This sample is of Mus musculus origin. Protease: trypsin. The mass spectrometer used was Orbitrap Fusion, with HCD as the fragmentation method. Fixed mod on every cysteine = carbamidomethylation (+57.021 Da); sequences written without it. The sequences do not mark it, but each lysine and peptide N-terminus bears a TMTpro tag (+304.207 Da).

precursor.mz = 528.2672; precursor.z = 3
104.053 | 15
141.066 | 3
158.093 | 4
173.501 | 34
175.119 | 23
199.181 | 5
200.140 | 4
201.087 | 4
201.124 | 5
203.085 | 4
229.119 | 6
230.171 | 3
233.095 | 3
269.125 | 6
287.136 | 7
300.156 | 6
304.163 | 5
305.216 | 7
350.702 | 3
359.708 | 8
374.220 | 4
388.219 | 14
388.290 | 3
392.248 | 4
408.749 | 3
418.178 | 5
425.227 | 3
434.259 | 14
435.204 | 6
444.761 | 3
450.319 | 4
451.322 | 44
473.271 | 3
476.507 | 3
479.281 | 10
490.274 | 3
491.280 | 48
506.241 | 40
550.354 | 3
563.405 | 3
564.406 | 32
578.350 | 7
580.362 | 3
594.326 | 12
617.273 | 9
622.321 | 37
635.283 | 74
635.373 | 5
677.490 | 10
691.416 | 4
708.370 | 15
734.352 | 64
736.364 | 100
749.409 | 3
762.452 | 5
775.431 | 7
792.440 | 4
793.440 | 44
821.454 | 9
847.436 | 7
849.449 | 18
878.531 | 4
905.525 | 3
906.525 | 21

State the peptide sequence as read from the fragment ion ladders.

In neutral form, the 3+ precursor at m/z 528.2672 has a mass of 1581.780 Da.

y-ion ladder, read starting at the C-terminus, from H2O plus a proton (19.018):
y1 175.119: +156.101 = R
y2 304.163: +129.044 = E
y3 435.204: +131.041 = M
y4 506.241: +71.037 = A
y5 635.283: +129.042 = E
y6 734.352: +99.069 = V
y7 847.436: +113.084 = L/I
Beyond the last y ion, up to the whole peptide (MH+): 735.35 = a gap, not read here

Stepping through the b ions from the N-terminus, beginning from a proton (1.007):
b1 434.259: +433.252 = E with the terminal +304.21
b2 491.280: +57.021 = G
b3 622.321: +131.041 = M
b4 736.364: +114.043 = N
b5 849.449: +113.085 = L/I

For the matched peptide, EGMNIVEAMER, the calculated mass is 1581.782 Da. The mass differences alone cannot distinguish L from I.

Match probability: 0.99
Annotation: 736.364 -> b4, 635.283 -> y5, 734.352 -> y6, 491.280 -> b2, 506.241 -> y4, 622.321 -> b3, 175.119 -> y1, 849.449 -> b5, 708.370 -> a4, 104.053 -> immonium M, 434.259 -> b1, 594.326 -> a3, 821.454 -> a5, 617.273 -> y5-H2O, 847.436 -> y7, 287.136 -> y2-NH3, 305.216 -> tag ion, 300.156 -> internal VEA, 435.204 -> y3, 229.119 -> internal VE, 418.178 -> y3-NH3, 201.124 -> internal VE-CO, 304.163 -> y2, 158.093 -> y1-NH3, 201.087 -> internal EA, 203.085 -> internal AM, 473.271 -> b2-H2O
Probable second peptide in the scan: SSVGTGLLLK [z=3] - 451.322 -> y1, 479.281 -> b2, 564.406 -> y2, 578.350 -> b3, 635.373 -> b4, 677.490 -> y3, 793.440 -> b6, 906.525 -> b7